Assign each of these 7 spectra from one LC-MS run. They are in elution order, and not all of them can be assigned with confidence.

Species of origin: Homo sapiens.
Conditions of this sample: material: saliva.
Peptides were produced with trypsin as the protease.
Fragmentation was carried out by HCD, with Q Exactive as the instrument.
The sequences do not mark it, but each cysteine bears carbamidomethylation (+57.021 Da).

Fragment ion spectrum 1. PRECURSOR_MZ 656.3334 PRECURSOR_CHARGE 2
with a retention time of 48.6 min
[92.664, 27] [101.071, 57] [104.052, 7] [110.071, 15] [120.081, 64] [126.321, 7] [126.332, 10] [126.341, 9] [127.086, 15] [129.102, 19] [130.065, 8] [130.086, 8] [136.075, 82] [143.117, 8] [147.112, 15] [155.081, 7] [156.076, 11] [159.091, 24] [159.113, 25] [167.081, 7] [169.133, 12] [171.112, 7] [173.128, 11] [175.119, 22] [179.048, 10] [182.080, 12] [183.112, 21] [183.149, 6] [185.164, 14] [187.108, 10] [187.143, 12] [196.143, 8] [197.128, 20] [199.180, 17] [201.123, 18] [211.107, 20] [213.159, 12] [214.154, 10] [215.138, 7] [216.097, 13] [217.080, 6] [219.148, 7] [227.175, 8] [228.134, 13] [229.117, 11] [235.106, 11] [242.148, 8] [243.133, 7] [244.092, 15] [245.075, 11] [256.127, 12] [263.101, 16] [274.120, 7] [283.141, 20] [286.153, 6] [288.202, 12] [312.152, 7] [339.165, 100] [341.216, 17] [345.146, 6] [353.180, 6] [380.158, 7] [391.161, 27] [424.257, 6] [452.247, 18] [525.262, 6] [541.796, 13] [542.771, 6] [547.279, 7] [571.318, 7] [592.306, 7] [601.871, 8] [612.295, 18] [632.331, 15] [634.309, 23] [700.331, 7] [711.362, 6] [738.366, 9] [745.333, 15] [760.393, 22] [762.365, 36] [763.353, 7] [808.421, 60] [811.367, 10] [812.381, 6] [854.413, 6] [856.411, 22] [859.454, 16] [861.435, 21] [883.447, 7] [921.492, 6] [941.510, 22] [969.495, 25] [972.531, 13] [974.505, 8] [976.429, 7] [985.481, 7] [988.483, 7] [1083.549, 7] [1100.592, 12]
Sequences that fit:
1) FDQIPVSSGFSK	confident, 99%
Fragment matches: 147.112: y1 +K, 525.262: y5, 612.295: y6 +S, 711.362: y7 +V, 808.421: y8 +P, 921.492: y9 +I, 263.101: b2 +FD, 391.161: b3 +Q, 129.102: y1-18, 130.086: y1-17, 452.247: y9-18^2+, 856.411: b8-18, 235.106: a2, 101.071: Q immonium, 120.081: F immonium

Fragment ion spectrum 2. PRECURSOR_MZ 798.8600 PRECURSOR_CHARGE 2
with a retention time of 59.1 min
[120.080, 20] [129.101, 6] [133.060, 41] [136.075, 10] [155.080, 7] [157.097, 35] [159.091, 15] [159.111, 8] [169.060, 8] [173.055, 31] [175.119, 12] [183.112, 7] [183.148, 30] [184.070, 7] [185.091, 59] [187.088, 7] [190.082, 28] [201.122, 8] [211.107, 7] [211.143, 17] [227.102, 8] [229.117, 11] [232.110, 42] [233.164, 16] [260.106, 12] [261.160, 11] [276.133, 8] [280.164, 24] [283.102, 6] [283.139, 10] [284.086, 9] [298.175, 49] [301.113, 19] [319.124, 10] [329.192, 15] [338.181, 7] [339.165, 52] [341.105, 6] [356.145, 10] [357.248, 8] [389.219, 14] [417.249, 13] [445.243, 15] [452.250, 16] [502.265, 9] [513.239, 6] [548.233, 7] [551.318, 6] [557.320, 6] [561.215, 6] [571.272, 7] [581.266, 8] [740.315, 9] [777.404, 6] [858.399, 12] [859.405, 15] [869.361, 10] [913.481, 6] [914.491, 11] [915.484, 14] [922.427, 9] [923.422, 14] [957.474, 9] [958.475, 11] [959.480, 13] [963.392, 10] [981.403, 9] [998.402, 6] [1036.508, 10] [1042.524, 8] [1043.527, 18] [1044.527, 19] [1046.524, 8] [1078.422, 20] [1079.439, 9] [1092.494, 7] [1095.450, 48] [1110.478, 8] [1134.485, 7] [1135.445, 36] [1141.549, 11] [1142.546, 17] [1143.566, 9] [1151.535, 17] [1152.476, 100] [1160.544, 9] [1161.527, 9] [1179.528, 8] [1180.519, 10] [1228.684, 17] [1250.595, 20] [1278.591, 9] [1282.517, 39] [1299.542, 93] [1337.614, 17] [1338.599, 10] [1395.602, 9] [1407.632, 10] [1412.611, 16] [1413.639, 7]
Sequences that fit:
1) CVWDIEVQN[+0.9840]NYR	doubtful, 30%
2) CVWDIEVQ[+0.9840]NNYR	doubtful, 20%
3) CVWDIEVQNN[+0.9840]YR	doubtful, 15%
Fragment matches (first sequence): 175.119: y1 +R, 338.181: y2 +Y, 923.422: y7, 1036.508: y8 +I, 1151.535: y9 +D, 1337.614: y10 +W, 260.106: b2 +CV, 561.215: b4 +WD, 232.110: a2, 136.075: Y immonium, 159.091: W immonium

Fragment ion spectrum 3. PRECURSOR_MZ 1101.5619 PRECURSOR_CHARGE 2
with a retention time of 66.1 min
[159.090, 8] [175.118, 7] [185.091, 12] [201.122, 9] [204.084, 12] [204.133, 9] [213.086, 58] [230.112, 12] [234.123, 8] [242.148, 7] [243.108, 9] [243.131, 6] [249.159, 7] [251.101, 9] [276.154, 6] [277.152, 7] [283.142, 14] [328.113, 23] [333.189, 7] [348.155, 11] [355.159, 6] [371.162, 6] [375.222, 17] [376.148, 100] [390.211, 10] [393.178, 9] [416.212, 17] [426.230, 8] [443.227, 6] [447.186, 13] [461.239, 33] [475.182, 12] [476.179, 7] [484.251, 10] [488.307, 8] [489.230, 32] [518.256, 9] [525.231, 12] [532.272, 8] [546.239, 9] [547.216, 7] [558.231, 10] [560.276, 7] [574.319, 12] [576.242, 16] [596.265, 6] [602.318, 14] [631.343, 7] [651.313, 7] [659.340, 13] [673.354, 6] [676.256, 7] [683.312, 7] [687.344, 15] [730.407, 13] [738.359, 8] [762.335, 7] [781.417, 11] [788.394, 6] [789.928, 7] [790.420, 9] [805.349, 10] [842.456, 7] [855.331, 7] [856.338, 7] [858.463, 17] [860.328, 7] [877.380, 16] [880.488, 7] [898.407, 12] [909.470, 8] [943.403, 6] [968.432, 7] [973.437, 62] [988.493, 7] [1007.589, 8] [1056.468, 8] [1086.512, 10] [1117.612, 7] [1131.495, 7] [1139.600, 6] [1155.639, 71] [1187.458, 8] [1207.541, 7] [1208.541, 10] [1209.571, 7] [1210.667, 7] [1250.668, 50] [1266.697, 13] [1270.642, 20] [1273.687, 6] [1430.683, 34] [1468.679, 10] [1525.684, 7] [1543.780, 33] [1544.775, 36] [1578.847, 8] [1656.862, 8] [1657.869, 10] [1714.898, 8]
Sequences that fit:
1) VAPDYILCDPSIQNQIVEK	confident, 99%
Fragment matches: 276.154: y2 +EK, 375.222: y3 +V, 488.307: y4 +I, 730.407: y6 +NQ, 858.463: y7 +Q, 1155.639: y10 +PSI, 1270.642: y11 +D, 1430.683: y12 +C, 1543.780: y13 +L, 1656.862: y14 +I, 659.340: b6, 631.343: a6, 1544.775: y13 isotope, 1657.869: y14 isotope

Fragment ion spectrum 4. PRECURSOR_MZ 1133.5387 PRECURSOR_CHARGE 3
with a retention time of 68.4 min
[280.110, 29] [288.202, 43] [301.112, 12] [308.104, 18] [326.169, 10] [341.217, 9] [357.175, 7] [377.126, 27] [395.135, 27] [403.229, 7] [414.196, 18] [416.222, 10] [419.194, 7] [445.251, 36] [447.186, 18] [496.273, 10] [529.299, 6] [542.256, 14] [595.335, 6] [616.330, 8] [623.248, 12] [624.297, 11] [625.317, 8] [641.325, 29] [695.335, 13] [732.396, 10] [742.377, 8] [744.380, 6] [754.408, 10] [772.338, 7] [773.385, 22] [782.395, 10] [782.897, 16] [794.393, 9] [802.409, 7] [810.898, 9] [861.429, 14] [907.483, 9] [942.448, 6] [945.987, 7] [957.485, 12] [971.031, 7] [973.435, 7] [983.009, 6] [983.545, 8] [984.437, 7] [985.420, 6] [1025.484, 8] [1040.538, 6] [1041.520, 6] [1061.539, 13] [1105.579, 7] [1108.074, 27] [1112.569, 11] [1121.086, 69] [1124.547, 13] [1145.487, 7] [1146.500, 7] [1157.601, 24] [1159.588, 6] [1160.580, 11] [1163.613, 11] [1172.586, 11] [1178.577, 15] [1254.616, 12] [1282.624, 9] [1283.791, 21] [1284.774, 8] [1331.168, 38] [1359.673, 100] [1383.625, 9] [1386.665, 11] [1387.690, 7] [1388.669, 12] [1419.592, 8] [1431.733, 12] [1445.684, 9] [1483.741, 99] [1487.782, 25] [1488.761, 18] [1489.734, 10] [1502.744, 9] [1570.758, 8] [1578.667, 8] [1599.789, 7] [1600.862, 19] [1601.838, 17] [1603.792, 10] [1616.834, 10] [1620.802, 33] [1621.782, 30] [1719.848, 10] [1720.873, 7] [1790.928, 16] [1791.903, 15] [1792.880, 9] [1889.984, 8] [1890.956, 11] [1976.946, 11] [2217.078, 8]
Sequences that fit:
1) CFSIDN[+0.9840]PGYEPEVVAVHPGGDTVAIGGVDGNVR	tentative, 60%
2) CFSIDNPGYEPEVVAVHPGGDTVAIGGVDGNVR selected as M+1	doubtful, 30%
Fragment matches (first sequence): 445.251: y4, 773.385: y8, 1157.601: y12, 1386.665: y15 +GGD, 1483.741: y16 +P, 742.377: y16^2+, 1620.802: y17 +H, 810.898: y17^2+, 1719.848: y18 +V, 1790.928: y19 +A, 1889.984: y20 +V, 1108.074: y23^2+ +PEV, 1172.586: y24^2+ +E, 1282.624: y26^2+ +GY, 1331.168: y27^2+ +P, 1388.669: y28^2+ +N[+0.9840], 1502.744: y30^2+ +ID, 308.104: b2 +CF, 395.135: b3 +S, 623.248: b5 +ID, 542.256: y5-18, 641.325: y6-18, 1254.616: y13-18, 1603.792: y17-17, 377.126: b3-18, 280.110: a2, 326.169: PEV internal, 341.217: VAIG internal, 447.186: PGYE internal, 496.273: PEVVA internal

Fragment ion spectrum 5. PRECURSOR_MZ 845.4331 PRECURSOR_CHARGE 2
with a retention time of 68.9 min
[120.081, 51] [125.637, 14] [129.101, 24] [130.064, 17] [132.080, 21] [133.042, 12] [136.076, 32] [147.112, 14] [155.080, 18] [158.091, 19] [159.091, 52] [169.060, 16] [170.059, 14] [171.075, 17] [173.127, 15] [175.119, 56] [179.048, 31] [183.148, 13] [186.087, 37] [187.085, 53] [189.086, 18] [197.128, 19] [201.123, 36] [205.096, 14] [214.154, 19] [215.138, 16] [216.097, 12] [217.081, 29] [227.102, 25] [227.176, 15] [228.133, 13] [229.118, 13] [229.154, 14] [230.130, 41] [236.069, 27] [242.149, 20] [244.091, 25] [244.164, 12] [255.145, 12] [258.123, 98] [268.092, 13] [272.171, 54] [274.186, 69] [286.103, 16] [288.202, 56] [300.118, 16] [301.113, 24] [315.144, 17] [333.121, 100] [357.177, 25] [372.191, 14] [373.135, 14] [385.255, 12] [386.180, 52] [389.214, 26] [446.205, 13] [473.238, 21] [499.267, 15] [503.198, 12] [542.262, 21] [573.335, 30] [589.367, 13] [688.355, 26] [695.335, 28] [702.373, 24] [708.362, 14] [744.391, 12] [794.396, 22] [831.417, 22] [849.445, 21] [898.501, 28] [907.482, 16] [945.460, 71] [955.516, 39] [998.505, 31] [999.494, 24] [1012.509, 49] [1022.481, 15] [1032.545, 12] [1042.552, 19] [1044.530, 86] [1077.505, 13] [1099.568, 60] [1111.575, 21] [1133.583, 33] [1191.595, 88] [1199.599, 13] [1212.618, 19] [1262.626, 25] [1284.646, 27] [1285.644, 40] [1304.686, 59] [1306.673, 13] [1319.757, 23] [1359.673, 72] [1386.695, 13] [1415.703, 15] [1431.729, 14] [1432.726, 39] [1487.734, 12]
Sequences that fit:
1) AWQLFVNEESTIPR	confident, 99%
Fragment matches: 175.119: y1 +R, 272.171: y2 +P, 385.255: y3 +I, 573.335: y5 +ST, 702.373: y6 +E, 831.417: y7 +E, 945.460: y8 +N, 473.238: y8^2+, 1044.530: y9 +V, 1191.595: y10 +F, 1304.686: y11 +L, 1432.726: y12 +Q, 258.123: b2 +AW, 386.180: b3 +Q, 499.267: b4 +L, 158.091: y1-17, 255.145: y2-17, 1415.703: y12-17, 708.362: y12-17^2+, 230.130: a2, 373.135: NEE internal, 120.081: F immonium, 159.091: W immonium

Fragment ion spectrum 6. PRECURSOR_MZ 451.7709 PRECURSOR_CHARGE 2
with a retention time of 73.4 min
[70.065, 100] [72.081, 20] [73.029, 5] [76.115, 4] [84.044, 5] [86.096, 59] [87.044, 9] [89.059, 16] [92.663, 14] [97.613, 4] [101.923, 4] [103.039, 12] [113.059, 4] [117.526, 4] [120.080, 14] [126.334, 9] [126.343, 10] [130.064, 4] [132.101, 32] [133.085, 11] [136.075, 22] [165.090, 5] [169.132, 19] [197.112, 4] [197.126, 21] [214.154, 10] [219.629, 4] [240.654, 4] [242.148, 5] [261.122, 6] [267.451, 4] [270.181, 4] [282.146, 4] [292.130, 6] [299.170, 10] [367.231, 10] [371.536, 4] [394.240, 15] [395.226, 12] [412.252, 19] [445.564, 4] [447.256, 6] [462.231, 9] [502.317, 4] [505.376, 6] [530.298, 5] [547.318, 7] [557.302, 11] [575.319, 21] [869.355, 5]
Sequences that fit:
1) QIGLYPVL	fairly confident, 95%
Fragment matches: 132.101: y1 +L, 242.148: b2 +QI, 299.170: b3 +G, 412.252: b4 +L, 575.319: b5 +Y, 282.146: b3-17, 394.240: b4-18, 395.226: b4-17, 557.302: b5-18, 214.154: a2, 547.318: a5, 169.132: PV-28 internal, 197.126: PV internal, 261.122: YP internal, 447.256: IGLY internal, 70.065: P immonium, 72.081: V immonium, 84.044: Q-17 immonium, 86.096: L/I immonium, 136.075: Y immonium

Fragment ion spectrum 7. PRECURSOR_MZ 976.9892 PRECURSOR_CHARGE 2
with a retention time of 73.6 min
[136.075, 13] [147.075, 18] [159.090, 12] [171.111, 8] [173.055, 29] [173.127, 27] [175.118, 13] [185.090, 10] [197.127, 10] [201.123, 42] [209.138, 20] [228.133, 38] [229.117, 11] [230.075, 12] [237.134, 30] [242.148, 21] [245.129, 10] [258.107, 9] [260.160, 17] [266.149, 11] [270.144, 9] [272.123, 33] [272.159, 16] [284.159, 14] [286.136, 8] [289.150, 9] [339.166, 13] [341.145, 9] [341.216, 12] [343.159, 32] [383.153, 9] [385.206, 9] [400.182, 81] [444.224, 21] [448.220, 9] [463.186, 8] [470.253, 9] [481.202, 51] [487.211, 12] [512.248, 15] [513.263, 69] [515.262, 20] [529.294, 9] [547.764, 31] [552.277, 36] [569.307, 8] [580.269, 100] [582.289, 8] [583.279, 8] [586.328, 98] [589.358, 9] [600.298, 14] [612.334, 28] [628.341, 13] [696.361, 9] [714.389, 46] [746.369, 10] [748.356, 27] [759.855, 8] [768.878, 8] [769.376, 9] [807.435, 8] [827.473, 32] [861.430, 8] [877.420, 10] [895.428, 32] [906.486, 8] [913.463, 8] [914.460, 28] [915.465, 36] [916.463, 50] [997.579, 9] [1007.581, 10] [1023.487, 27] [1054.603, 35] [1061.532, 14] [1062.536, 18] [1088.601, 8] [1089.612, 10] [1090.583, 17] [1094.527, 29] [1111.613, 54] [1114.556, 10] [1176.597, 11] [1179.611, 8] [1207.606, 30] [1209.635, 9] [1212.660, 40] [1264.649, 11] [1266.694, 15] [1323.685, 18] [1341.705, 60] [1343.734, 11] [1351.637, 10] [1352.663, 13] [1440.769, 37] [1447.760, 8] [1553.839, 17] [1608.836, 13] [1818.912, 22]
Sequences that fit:
1) HVEDVPAFQALGSLNDLQ	confident, 99%
Fragment matches: 147.075: y1 +Q, 260.160: y2 +L, 746.369: y7, 237.134: b2 +HV, 481.202: b4 +ED, 580.269: b5 +V, 748.356: b7 +PA, 895.428: b8 +F, 1023.487: b9 +Q, 512.248: b9^2+, 1094.527: b10 +A, 547.764: b10^2+, 1207.606: b11 +L, 242.148: y2-18, 913.463: y9-17, 463.186: b4-18, 877.420: b8-18, 209.138: a2, 552.277: a5, 1179.611: a11, 343.159: LND internal, 444.224: PAFQ internal, 515.262: PAFQA internal, 628.341: PAFQAL internal